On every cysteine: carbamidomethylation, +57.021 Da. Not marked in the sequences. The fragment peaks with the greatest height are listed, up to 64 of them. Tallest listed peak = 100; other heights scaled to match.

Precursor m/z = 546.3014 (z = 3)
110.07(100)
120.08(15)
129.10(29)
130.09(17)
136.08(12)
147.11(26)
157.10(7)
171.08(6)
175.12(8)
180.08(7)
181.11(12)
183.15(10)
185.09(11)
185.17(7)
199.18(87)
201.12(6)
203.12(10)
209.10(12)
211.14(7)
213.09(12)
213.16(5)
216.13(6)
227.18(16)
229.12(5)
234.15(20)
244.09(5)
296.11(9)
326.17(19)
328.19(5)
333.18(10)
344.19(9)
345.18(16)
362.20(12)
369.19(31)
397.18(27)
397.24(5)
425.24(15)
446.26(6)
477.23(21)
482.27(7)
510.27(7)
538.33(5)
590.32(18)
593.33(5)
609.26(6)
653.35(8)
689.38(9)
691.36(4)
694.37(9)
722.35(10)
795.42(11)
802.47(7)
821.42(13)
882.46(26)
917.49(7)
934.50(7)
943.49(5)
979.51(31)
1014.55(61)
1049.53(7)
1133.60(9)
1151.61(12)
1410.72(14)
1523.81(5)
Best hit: LLSTAHPDIVIDQSK 99%
Molecular formula: C72H121N19O24
Calculated monoisotopic mass: 1635.8832 Da
Intensity explained: 70%
Bonds covered: 12 of 14
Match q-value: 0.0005
Precursor neutral mass: 1635.882 Da
Order not fixed by the main ion series: S3-A5
Assigned peaks:
147.11: y1
234.15: y2
362.20: y3
477.23: y4
590.32: y5
689.38: y6
802.47: y7
917.49: y8
1014.55: y9
1151.61: y10
1410.72: y13
1523.81: y14
227.18: b2
129.10: y1-H2O
130.09: y1-NH3
216.13: y2-H2O
344.19: y3-H2O
345.18: y3-NH3
1133.60: y10-H2O
397.24: b4-H2O
199.18: a2
181.11: AH-CO internal
185.09: PD-CO internal
185.17: IV-CO internal
201.12: LS internal
209.10: AH internal
213.09: PD internal
213.16: IV internal
229.12: DI internal
244.09: DQ internal
326.17: PDI internal
328.19: DIV internal
397.18: STAH internal
425.24: PDIV internal
538.33: PDIVI internal
653.35: PDIVID internal
110.07: immonium H

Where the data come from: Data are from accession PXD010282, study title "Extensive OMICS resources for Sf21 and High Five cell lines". The study's record names Spodoptera frugiperda and Trichoplusia ni. Conditions of this sample: strain: Sf21; material: cells; extract: tryptic peptides, high pH reversed-phase prefractionated; method: MaxQuant Andromeda peak list, HCD FTMS. Cleavage enzyme: trypsin. Peaks come from MaxQuant's processed lists, in which most multiply charged fragments are given as 1+.